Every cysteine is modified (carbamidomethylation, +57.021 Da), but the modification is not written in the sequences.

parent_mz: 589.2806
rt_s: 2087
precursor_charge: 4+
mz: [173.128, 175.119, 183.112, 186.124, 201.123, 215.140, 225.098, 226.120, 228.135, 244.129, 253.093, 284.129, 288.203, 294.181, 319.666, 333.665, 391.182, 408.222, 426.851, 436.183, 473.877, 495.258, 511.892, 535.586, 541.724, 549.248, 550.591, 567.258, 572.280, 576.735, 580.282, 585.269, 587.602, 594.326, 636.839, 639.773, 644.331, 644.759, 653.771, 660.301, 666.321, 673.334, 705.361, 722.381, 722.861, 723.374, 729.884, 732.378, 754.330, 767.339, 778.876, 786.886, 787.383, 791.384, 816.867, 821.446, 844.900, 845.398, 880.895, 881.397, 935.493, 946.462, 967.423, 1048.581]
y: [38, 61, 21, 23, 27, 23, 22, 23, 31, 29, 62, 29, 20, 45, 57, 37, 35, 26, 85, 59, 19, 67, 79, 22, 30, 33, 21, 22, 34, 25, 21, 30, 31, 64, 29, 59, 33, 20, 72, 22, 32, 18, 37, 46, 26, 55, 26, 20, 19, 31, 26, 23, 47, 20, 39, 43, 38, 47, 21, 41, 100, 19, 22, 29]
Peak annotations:
- y2 +FK, 294.18
- y3 +N, 408.22
- y4 +S, 495.26
- y5 +V, 594.33
- y6 +Q, 722.38
- y7 +V, 821.45
- y8 +N, 935.49
- y9 +L, 1048.58
- y11++ +SH, 636.84
- y13++ +GD, 722.86
- y14++ +E, 787.38
- y15++ +D, 844.90
- b2 +HD, 253.09
- b5 +GKE, 567.26
- b5++, 284.13
- b6 +V, 666.32
- b6++, 333.67
- b7++ +D, 391.18
- b9 +EG, 967.42
- b10++ +D, 541.72
- b12++ +SH, 653.77
- b12+++, 436.18
- b13+++ +L, 473.88
- b14++ +N, 767.34
- b14+++, 511.89
- b15++ +V, 816.87
- b16++ +Q, 880.90
- b16+++, 587.60
- y6-NH3, 705.36
- y14-NH3++, 778.88
- b5-H2O, 549.25
- b11-NH3++, 576.74
- b12-H2O++, 644.76
- a2, 225.10
- internal-GK, 186.12
- internal-LN, 228.14
- y15++ isotope, 845.40
- b16++ isotope, 881.40
Peptide candidates: {"HDGKEVDEGDSHLNVQVSNFK": "99%"}
Molecular formula: C99H152N30O37
Monoisotopic mass: 2353.0935 Da
Explained intensity: 64%
Bond coverage: 15 of 20
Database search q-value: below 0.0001
From protein: Metadherin (Mtdh, F6ZQL0)
Position in protein: 86-106
Species: Mus musculus
Observed mass: 2353.093 Da
Residues the ladder does not order: H1-D2, G3-E5, S11-H12, F20-K21

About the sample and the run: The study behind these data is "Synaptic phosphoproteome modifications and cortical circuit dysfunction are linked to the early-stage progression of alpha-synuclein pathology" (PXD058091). The sample was sourced from Mus musculus. Sample details: strain: C57; material: sensorimotor cortex homogenate; treatment: alpha-synuclein preformed fibrils; time: 3 months post-injection; extract: phosphopeptide enrichment (PolyMAC). Peptides were generated by digestion with trypsin. MS2 spectra: HCD, acquired on Orbitrap Fusion Lumos.